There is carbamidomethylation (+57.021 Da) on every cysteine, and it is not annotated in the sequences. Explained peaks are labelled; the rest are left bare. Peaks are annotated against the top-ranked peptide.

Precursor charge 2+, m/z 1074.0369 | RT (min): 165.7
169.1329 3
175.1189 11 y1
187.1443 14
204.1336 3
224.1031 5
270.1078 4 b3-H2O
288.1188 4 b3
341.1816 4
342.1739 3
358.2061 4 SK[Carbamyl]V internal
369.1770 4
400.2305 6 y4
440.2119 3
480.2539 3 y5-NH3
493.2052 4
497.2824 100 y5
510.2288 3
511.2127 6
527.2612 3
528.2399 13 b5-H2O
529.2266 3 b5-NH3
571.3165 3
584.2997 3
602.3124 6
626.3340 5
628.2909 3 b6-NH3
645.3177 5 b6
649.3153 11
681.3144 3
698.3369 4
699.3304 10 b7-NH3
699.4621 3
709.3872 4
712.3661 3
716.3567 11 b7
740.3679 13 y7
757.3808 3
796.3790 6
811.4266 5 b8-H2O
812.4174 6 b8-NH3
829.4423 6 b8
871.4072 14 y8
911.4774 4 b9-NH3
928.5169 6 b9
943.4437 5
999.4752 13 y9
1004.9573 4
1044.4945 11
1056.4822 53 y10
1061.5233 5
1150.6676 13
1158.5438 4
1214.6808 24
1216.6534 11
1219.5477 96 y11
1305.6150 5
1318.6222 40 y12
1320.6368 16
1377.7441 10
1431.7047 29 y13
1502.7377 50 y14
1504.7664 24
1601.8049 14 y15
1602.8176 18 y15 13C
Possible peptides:
#1 DATSK[Carbamyl]VALVYGQMNEPPGAR - fairly high
#2 [Carbamyl]-DATSKVALVYGQMNEPPGAR - very low
Modified residues: carbamylation on K5
Elemental formula: C91H147N27O31S
Monoisotopic mass: 2146.0477 Da
Matched intensity: 69%
Cleavages seen: 13 of 19
From protein: ATP synthase F(1) complex subunit beta, mitochondrial (ATP5F1B, P06576)
Position in protein: 260-279
Protein's organism: Homo sapiens
Measured neutral mass: 2146.059 Da

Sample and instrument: Sample species: Homo sapiens. Recorded for this sample: strain: LoVo. Proteins were subjected to digestion with trypsin. Peptide fragmentation: HCD.